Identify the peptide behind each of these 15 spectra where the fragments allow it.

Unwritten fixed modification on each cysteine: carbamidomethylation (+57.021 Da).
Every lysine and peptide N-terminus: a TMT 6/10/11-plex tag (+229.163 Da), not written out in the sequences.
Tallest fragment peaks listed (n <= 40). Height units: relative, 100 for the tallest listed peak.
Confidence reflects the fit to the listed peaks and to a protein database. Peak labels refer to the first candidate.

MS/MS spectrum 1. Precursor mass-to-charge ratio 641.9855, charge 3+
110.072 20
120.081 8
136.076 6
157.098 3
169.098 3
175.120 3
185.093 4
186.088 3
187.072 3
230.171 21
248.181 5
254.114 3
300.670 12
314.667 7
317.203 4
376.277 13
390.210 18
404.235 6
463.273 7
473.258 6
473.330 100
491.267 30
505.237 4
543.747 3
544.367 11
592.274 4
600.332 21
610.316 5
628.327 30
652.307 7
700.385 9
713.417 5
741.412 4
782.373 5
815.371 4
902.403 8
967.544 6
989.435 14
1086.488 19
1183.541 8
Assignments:
175.120: y1 +R
390.210: y4 +ASG
505.237: y5 +N[Deamidated]
652.307: y6 +F
815.371: y7 +Y
902.403: y8 +S
989.435: y9 +S
1086.488: y10 +P
543.747: y10++
1183.541: y11 +P
592.274: y11++
317.203: b1 +S
404.235: b2 +S
491.267: b3 +S
628.327: b4 +H
314.667: b4++
741.412: b5 +L
473.258: b3-H2O
610.316: b4-H2O
463.273: a3
600.332: a4
713.417: a5
157.098: internal-PS-CO
185.093: internal-PS
187.072: internal-N[Deamidated]A
110.072: imm H
120.081: imm F
136.076: imm Y
230.171: tag ion
Sequence: SSSHLPPSSYFN[Deamidated]ASGR - 99%

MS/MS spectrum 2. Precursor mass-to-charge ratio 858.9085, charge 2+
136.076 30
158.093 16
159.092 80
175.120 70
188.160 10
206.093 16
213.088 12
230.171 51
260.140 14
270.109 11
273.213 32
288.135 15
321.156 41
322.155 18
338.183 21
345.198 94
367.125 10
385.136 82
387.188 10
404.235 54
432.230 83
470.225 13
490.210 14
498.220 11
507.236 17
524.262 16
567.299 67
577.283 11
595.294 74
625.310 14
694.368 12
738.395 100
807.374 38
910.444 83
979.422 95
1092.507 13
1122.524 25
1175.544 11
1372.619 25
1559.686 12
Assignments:
175.120: y1 +R
338.183: y2 +Y
524.262: y3 +W
625.310: y4 +T
738.395: y5 +I
910.444: y7 +GN[Deamidated]
1122.524: y9 +PD
1372.619: y11 +SY
345.198: b1 +D
432.230: b2 +S
595.294: b3 +Y
807.374: b5 +PD
979.422: b7 +GN[Deamidated]
1092.507: b8 +I
158.093: y1-NH3
321.156: y2-NH3
507.236: y3-NH3
577.283: b3-H2O
1175.544: b9-H2O
404.235: a2
567.299: a3
213.088: internal-PD
260.140: internal-TW-CO
270.109: internal-PDG
288.135: internal-TW
385.136: internal-PDGN[Deamidated]
387.188: internal-GN[Deamidated]IT
498.220: internal-PDGN[Deamidated]I
136.076: imm Y
159.092: imm W
230.171: tag ion
322.155: y2-NH3 isotope
Sequence: DSYPDGN[Deamidated]ITWYR - 99%

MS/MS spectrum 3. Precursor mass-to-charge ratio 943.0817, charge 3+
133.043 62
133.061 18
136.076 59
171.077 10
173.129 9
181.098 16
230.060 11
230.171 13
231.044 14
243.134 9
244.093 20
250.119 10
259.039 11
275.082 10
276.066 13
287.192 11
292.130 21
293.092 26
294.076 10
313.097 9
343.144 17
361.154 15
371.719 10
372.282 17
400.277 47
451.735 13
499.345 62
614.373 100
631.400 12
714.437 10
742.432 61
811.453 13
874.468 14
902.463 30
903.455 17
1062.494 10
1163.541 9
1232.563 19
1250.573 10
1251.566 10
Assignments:
133.061: y1 +N
293.092: y2 +C
287.192: b1 +G
400.277: b2 +I
499.345: b3 +V
614.373: b4 +D
742.432: b5 +Q
902.463: b6 +C
1062.494: b7 +C
1163.541: b8 +T
1250.573: b9 +S
275.082: y2-H2O
276.066: y2-NH3
1232.563: b9-H2O
372.282: a2
714.437: a5
874.468: a6
243.134: internal-LE
244.093: internal-DQ
292.130: internal-YQ
343.144: internal-SIC-H2O
361.154: internal-SIC
133.043: imm C(cam)
136.076: imm Y
230.171: tag ion
903.455: b6 isotope
1251.566: b9 isotope
Sequence: GIVDQCCTSICSLYQLEN[Deamidated]YCN - 70% / GIVDQCCTSICSLYQ[Deamidated]LENYCN - 25%

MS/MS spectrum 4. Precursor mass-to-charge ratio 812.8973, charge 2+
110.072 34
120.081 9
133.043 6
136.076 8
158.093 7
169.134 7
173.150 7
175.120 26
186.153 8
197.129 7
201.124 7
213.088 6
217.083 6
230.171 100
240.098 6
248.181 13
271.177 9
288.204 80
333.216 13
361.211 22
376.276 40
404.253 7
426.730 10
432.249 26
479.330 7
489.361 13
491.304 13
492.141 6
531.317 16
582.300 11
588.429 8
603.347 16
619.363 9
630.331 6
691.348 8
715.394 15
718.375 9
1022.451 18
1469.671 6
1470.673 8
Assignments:
175.120: y1 +R
288.204: y2 +L
603.347: y5 +VTD
718.375: y6 +N[Deamidated]
361.211: b1 +M
432.249: b2 +A
531.317: b3 +V
691.348: b4 +C
1022.451: b7 +TDN[Deamidated]
158.093: y1-NH3
271.177: y2-NH3
333.216: a1
404.253: a2
201.124: internal-VT
217.083: internal-TD
492.141: internal-CTDN[Deamidated]
133.043: imm C(cam)
230.171: tag ion
Sequence: MAVCTDN[Deamidated]VTDLR - 99%

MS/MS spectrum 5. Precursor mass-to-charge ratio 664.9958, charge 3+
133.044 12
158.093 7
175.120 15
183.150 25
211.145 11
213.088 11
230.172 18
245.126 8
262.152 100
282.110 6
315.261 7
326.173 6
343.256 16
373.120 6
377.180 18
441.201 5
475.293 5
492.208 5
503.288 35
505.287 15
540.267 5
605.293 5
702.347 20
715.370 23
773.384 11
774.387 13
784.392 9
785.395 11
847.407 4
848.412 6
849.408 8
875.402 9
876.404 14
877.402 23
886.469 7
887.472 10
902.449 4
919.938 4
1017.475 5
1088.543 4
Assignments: no assignments
Sequence: unassigned

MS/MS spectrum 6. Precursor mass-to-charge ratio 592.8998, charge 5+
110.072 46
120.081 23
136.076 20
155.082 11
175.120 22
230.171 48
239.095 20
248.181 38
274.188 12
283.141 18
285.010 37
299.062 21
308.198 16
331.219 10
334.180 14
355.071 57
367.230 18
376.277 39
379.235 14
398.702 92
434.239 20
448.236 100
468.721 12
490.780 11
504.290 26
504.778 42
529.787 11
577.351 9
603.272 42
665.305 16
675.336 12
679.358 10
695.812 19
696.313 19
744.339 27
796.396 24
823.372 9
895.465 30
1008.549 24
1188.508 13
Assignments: no assignments
Sequence: no confident match

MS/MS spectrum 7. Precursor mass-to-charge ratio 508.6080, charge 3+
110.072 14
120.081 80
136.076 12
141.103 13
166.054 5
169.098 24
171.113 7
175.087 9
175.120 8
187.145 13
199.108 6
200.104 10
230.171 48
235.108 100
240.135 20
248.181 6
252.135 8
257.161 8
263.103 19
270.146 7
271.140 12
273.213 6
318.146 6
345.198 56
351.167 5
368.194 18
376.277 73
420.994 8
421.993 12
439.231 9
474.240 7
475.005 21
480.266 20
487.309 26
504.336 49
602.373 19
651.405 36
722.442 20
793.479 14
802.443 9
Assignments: no assignments
Sequence: unassigned

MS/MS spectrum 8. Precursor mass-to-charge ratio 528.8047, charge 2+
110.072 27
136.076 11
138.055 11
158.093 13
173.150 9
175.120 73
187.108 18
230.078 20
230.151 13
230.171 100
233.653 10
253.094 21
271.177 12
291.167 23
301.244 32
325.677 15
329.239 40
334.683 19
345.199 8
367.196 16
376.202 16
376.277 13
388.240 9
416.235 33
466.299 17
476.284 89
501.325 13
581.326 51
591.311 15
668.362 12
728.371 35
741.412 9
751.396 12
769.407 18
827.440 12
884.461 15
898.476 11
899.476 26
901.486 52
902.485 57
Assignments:
175.120: y1 +R
476.284: y4 +STL
591.311: y5 +N[Deamidated]
728.371: y6 +H
329.239: b1 +V
466.299: b2 +H
581.326: b3 +N[Deamidated]
668.362: b4 +S
334.683: b4++
769.407: b5 +T
158.093: y1-NH3
271.177: y2-NH3
325.677: b4-H2O++
751.396: b5-H2O
376.202: b5-H2O++
301.244: a1
741.412: a5
253.094: internal-HN[Deamidated]
110.072: imm H
230.171: tag ion
Sequence: VHN[Deamidated]STLR - 99%

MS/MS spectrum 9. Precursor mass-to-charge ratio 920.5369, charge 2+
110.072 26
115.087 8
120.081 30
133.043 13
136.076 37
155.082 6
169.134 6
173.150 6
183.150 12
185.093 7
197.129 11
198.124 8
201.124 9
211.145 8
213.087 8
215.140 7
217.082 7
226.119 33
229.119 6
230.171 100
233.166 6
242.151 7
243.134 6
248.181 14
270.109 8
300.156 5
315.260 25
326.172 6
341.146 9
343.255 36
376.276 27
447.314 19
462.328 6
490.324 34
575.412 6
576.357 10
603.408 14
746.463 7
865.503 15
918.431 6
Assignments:
376.276: y1 +K
447.314: y2 +A
576.357: y3 +E
746.463: y5 +GI
343.255: b1 +I
490.324: b2 +F
603.408: b3 +I
865.503: b5 +FN[Deamidated]
315.260: a1
462.328: a2
575.412: a3
300.156: internal-GIE
120.081: imm F
230.171: tag ion
Sequence: IFIFN[Deamidated]QTGIEAK - 98%

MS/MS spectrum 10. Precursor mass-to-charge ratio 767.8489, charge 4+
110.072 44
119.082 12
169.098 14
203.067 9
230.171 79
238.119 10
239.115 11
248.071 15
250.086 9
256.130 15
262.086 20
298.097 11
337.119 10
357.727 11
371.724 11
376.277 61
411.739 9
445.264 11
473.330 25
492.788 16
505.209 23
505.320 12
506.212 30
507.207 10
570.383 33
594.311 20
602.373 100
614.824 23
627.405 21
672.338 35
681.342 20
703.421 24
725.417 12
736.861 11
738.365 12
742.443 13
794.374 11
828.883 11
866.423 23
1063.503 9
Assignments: no assignments
Sequence: no reliable match

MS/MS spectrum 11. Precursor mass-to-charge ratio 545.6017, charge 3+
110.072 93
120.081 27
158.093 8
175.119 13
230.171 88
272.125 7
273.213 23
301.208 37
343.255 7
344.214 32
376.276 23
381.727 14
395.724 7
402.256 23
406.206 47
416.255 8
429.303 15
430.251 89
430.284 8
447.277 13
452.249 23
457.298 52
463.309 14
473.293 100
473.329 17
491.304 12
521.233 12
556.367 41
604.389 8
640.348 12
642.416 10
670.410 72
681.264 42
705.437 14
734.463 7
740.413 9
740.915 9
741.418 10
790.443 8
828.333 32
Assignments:
175.119: y1 +R
406.206: y4 +GSS
521.233: y5 +N[Deamidated]
681.264: y6 +C
828.333: y7 +F
344.214: b1 +N
457.298: b2 +L
556.367: b3 +V
670.410: b4 +N
158.093: y1-NH3
790.443: b5-NH3
395.724: b5-NH3++
429.303: a2
642.416: a4
110.072: imm H
120.081: imm F
230.171: tag ion
Sequence: NLVNHFCN[Deamidated]GSSR - 99%

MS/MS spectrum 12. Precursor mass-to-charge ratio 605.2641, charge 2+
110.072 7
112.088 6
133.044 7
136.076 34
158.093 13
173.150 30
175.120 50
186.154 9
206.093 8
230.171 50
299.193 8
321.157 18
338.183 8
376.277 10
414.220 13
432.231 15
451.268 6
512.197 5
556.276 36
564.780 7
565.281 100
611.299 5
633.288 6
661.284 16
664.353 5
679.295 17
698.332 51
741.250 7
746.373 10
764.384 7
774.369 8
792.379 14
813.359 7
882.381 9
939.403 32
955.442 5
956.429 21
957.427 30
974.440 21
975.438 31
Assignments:
175.120: y1 +R
338.183: y2 +Y
451.268: y3 +L
611.299: y4 +C
698.332: y5 +S
813.359: y6 +D
512.197: b2 +S[Phospho]D
158.093: y1-NH3
321.157: y2-NH3
414.220: b2-H3PO4
661.284: b4-H3PO4
741.250: b4-H2O
774.369: b5-H3PO4
556.276: prec-H3PO4++
112.088: imm R-NH3
133.044: imm C(cam)
136.076: imm Y
230.171: tag ion
Sequence: S[Phospho]DSCLYR - 99%

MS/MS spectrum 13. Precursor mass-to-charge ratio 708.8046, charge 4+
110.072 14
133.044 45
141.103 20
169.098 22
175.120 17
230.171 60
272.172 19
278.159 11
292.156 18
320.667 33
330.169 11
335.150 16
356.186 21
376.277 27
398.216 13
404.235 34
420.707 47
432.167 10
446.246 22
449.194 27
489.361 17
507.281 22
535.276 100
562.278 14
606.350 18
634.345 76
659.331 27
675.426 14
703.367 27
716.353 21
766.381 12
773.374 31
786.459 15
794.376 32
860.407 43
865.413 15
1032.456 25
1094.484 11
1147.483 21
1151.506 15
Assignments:
175.120: y1 +R
335.150: y2 +C
449.194: y3 +N
562.278: y4 +L
659.331: y5 +P
330.169: y5++
716.353: y6 +G
773.374: y7 +G
860.407: y8 +S
1032.456: y10 +GD
1147.483: y11 +N[Deamidated]
404.235: b2 +SS
535.276: b3 +M
634.345: b4 +V
794.376: b5 +C
865.413: b6 +A
1094.484: b9 +GGD
1151.506: b10 +G
432.167: y3-NH3
507.281: a3
606.350: a4
766.381: a5
133.044: imm C(cam)
230.171: tag ion
Sequence: SSMVCAGGDGVTSSCN[Deamidated]GDSGGPLNCR - 90%

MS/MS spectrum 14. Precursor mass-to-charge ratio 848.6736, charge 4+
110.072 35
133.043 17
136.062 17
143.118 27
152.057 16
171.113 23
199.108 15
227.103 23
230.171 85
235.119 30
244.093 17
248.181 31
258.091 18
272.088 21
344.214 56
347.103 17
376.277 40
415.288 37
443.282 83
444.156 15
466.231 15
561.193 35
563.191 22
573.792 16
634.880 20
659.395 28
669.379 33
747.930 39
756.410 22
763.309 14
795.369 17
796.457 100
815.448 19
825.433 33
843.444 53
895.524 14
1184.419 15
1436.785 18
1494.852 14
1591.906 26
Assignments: no assignments
Sequence: none found

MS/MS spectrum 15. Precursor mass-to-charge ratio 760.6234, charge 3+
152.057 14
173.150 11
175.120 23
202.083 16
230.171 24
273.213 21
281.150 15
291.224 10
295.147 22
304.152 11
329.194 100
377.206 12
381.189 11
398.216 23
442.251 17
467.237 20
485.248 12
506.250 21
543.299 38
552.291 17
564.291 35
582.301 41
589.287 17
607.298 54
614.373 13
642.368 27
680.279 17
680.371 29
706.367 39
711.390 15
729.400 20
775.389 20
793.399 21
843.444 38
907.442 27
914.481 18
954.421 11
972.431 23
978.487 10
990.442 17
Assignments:
175.120: y1 +R
329.194: y3 +PG
680.279: y6 +PSS[Phospho]
377.206: b1 +M[Oxidation]
506.250: b2 +E
607.298: b3 +T
706.367: b4 +V
793.399: b5 +S
907.442: b6 +N
978.487: b7 +A
398.216: y4-H3PO4
485.248: y5-H3PO4
582.301: y6-H3PO4
442.251: b2-CH4SO
543.299: b3-CH4SO
589.287: b3-H2O
642.368: b4-CH4SO
729.400: b5-CH4SO
775.389: b5-H2O
843.444: b6-CH4SO
914.481: b7-CH4SO
202.083: internal-SN
230.171: tag ion
Sequence: M[Oxidation]ETVSNAS[Phospho]SS[Phospho]SNPSS[Phospho]PGR - 15% / M[Oxidation]ETVSNAS[Phospho]SSS[Phospho]NPSS[Phospho]PGR - 15% / M[Oxidation]ETVSNAS[Phospho]S[Phospho]SSNPSS[Phospho]PGR - 15% / M[Oxidation]ETVSNASS[Phospho]SS[Phospho]NPSS[Phospho]PGR - 15%

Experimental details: Organism of origin: Mus musculus.